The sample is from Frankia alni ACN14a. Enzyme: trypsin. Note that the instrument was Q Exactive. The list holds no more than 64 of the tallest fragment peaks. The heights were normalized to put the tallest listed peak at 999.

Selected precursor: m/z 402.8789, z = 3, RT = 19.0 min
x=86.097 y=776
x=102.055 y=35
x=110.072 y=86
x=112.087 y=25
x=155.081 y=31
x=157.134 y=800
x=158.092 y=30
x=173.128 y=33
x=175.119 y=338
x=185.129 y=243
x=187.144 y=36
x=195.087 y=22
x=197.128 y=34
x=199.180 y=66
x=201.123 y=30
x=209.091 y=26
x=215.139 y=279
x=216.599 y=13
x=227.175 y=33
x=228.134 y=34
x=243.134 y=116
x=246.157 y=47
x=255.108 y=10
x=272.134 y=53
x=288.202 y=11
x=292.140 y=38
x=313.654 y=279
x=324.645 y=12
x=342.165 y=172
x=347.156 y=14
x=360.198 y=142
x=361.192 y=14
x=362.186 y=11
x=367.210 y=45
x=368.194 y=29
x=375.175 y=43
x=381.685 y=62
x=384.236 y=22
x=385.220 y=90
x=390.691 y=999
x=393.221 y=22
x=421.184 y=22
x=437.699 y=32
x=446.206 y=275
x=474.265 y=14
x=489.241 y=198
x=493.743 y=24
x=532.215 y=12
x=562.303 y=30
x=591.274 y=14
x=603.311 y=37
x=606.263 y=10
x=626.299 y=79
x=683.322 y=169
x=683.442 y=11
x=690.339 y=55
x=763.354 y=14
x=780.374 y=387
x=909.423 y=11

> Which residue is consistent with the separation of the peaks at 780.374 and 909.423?
A residue mass of 129.043, that of glutamate (E), matches the observed gap of 129.049.

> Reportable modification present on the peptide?
Negative.

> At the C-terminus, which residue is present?
Arginine, i.e. R.

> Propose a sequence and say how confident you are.
ALLEPGHEGQR
Confidence in the match: 99%

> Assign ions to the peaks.
L/I immonium 86.097, E immonium 102.055, H immonium 110.072, R-NH3 immonium 112.087, internal PG 155.081, a2 157.134, y1-NH3 158.092, y1 175.119, b2 185.129, internal GH 195.087, internal LL-CO 199.180, internal LE-CO 215.139, internal LL 227.175, internal LE 243.134, internal PGH 292.140, y5 2+ 313.654, y6 2+ 342.165, y3 360.198, y7-H2O 2+ 381.685, y7 2+ 390.691, internal EPGH 421.184, y8-H2O 2+ 446.206, y4 489.241, internal PGHEGQ 606.263, y5 626.299, y6 683.322, y7-NH3 763.354, y7 780.374, y8 909.423

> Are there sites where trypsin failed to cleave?
No missed cleavages.

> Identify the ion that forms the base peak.
The m/z 390.691 peak is y7 2+, meaning the last 7 residues (PGHEGQR), charge 2+.

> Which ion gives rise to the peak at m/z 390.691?
Ion: y7 2+. m/z: 390.691. Corresponds to the last 7 residues (PGHEGQR), charge 2+.